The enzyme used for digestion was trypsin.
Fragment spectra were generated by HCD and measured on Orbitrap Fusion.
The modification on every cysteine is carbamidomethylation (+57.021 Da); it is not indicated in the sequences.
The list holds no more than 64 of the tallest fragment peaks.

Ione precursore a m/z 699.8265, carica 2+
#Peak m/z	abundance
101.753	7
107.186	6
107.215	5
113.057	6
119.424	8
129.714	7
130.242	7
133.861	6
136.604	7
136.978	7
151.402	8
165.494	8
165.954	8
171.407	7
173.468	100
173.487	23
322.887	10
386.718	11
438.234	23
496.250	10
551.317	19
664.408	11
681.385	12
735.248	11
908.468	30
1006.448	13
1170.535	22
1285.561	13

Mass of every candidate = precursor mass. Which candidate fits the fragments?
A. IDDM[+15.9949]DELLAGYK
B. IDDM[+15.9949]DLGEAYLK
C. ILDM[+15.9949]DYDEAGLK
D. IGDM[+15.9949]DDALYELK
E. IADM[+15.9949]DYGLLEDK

IDDM[+15.9949]DELLAGYK, candidate A.

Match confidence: 99%
Annotated peaks:
  908.468 y8
  438.234 y4
  1170.535 y10
  551.317 y5
  1285.561 y11
  664.408 y6
  735.248 b6